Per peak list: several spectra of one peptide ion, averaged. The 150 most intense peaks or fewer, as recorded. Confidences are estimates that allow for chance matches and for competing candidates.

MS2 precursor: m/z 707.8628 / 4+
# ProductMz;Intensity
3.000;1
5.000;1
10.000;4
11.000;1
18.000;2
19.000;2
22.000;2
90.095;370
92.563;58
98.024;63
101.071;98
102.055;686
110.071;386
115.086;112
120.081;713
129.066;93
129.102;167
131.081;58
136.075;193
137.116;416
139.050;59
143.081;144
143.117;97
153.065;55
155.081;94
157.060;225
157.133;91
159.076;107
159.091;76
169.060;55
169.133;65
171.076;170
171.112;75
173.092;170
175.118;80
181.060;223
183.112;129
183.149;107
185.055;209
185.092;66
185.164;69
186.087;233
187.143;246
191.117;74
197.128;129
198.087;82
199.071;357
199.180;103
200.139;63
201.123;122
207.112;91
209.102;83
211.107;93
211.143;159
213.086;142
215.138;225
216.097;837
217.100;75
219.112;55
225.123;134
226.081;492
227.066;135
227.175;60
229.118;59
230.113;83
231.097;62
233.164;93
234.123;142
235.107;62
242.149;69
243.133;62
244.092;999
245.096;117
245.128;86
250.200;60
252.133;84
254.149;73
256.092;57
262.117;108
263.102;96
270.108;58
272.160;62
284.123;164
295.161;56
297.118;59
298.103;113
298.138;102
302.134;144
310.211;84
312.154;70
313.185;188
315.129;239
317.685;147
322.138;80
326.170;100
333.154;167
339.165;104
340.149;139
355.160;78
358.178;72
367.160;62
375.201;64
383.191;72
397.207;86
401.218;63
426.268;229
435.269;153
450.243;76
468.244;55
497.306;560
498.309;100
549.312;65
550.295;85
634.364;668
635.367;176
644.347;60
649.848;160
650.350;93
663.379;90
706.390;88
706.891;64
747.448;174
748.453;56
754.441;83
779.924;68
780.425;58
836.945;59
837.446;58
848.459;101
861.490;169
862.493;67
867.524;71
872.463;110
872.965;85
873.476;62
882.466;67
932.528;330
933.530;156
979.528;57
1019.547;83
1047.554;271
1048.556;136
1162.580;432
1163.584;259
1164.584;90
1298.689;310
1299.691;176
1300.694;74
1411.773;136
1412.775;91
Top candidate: NELNEAAETLANFLK(+8)DDANIHAIQR(+10) (very high)
Formula: C108[13C]12H192N30[15N]6O42; Calculated mass: 2827.4220 Da; Intensity explained: 64%; Cleavages seen: 16 of 24; Protein: Phosphoheptose isomerase (gmhA, P63224)
Labelled peaks: y2 313.185 | y3 426.268 | y4 497.306 | y5 634.364 | y5++ 317.685 | y6 747.448 | y7 861.490 | y8 932.528 | y9 1047.554 | y10 1162.580 | y11 1298.689 | y11++ 649.848 | y12 1411.773 | y13++ 779.924 | y14++ 836.945 | y15++ 872.463 | y17++ 979.528 | b2 244.092 | b2-H2O 226.081 | b2-NH3 227.066 | b3-H2O 339.165 | b3-NH3 340.149 | a2 216.097 | int AA-CO 115.086 | int AA 143.081 | int AN 186.087 | int TL-CO 187.143 | int TL-H2O 197.128 | int HA 209.102 | int ET-H2O 213.086 | int TL 215.138 | int EL-H2O 225.123 | int ET 231.097 | int NF-CO 234.123 | int IQ 242.149 | int EL 243.133 | int LK(+8) 250.200 | int NF 262.117 | int AET-H2O 284.123 | int NEA-H2O 297.118 | int AET 302.134 | int NEA 315.129 | int ANF 333.154 | int NFL 375.201 | int IHAI 435.269 | int HAIQ 450.243 | Imm-Q 101.071 | Imm-E 102.055 | Imm-H 110.071 | Imm-F 120.081 | a2 isotope 217.100 | b2 isotope 245.096 | y4 isotope 498.309 | y5 isotope 635.367 | y11++ isotope 650.350 | y6 isotope 748.453 | y13++ isotope 780.425 | y14++ isotope 837.446 | y7 isotope 862.493 | y15++ isotope 872.965 | y15++ 2nd isotope 873.476 | y8 isotope 933.530 | y9 isotope 1048.556 | y10 isotope 1163.584 | y10 2nd isotope 1164.584 | y11 isotope 1299.691 | y11 2nd isotope 1300.694 | y12 isotope 1412.775

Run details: The sample was sourced from Escherichia coli. Tandem mass spectra were obtained by HCD.